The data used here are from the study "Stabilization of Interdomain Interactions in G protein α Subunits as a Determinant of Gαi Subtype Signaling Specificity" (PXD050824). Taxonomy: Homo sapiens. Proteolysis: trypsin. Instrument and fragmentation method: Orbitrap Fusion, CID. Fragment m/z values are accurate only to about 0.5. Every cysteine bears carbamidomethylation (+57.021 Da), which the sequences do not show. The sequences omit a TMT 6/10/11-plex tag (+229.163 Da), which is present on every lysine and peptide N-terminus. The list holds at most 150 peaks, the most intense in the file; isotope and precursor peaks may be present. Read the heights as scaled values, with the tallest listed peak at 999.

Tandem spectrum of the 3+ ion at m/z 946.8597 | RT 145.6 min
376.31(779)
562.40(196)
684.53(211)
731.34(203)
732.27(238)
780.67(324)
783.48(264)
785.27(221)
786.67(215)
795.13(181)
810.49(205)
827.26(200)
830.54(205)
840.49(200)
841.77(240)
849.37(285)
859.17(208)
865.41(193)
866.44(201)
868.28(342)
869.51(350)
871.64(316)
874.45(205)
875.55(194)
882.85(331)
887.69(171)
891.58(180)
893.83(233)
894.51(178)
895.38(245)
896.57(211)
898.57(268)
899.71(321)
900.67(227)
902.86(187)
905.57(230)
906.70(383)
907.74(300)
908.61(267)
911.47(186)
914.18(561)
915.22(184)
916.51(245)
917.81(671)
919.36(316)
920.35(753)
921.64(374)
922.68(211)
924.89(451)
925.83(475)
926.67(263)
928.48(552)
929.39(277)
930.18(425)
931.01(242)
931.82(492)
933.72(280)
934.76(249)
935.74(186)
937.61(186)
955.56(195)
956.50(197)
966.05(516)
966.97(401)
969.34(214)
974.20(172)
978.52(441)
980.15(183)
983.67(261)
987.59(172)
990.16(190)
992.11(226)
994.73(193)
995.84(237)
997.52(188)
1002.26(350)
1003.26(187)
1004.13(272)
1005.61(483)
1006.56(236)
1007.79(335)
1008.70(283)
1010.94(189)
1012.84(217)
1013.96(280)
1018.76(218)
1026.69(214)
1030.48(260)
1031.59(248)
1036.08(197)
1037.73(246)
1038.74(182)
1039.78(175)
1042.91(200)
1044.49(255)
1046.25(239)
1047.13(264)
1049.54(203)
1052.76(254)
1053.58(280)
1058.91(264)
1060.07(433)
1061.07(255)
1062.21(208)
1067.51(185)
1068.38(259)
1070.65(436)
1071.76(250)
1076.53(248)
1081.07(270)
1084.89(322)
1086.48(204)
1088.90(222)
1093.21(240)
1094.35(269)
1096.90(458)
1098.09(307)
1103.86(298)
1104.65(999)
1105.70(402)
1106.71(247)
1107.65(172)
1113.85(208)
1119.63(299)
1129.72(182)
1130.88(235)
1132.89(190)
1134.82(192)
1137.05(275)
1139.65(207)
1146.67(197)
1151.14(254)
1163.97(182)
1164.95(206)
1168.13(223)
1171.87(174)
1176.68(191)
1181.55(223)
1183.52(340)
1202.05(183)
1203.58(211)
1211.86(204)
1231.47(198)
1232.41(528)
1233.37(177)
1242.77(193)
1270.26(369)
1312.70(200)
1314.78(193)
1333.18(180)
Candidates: {"EELFTGVVPILVELDGDVNGHK": "99%"}
PTMs: only the fixed ones | Formula: C123[13C]8H210N28[15N]2O39 | Monoisotopic mass: 2837.5581 Da | Bonds covered: 13 of 21 | Protein's organism: Aequorea victoria | Neutral mass: 2837.557 Da | Cleavage: one end was not made by the enzyme
Marked peaks: y(1) at 376.31; y(4) at 684.53; y(5) at 783.48; y(14)²⁺ at 868.28; y(6) at 898.57; y(15)²⁺ at 917.81; y(7) at 955.56; b(7)-H2O at 987.59; y(17)²⁺ at 995.84; b(7) at 1005.61; b(7) isotope at 1006.56; y(18)²⁺ at 1046.25; y(8)-NH3 at 1053.58; y(8) at 1070.65; y(8) isotope at 1071.76; b(8) at 1104.65; b(8) isotope at 1105.70; y(19)²⁺ at 1119.63; b(21)²⁺ at 1232.41; y(10) at 1312.70; b(10) at 1314.78